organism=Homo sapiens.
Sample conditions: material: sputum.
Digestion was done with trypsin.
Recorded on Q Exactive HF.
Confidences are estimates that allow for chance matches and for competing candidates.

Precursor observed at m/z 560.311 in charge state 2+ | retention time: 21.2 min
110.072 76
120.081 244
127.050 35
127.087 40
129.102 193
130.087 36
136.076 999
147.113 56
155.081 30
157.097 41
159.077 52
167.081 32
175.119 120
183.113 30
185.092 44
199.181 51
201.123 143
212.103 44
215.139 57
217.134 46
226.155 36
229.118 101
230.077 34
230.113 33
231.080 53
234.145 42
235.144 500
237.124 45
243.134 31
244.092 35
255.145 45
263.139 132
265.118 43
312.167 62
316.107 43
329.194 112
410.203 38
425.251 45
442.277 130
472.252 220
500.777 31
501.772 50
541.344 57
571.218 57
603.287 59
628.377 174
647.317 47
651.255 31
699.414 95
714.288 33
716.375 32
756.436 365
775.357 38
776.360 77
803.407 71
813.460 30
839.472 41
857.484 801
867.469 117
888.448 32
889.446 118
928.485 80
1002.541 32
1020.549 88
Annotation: imm Y at 136.076, y9 at 857.484, a2 at 235.144, y8 at 756.436, y6 at 628.377, b2 at 263.139, y4 at 442.277, y1 at 175.119, y3 at 329.194, y7 at 699.414, y10 at 1020.549, y3-NH3 at 312.167, y5 at 541.344, int. TG at 159.077, y10-H2O(2+) at 501.772, int. YT-CO at 237.124, y4-NH3 at 425.251, y2-NH3 at 255.145, int. TGA-H2O at 212.103, int. YT at 265.118, y9-H2O at 839.472, int. GP-CO at 127.087, int. TGA at 230.113, y10-H2O at 1002.541, int. GP at 155.081
Best hit: VYTGASVLGPR
Estimated confidence: almost certain, 99%
Not ruled out: none
Mods: none | Calculated mass: 1118.6084 Da | From protein: Matrix metalloproteinase-9 (MMP9, P14780) | Position in protein: 589-599 | Measured neutral mass: 1118.607 Da | Specificity: one end was not made by the enzyme | Order taken from the database: G9-P10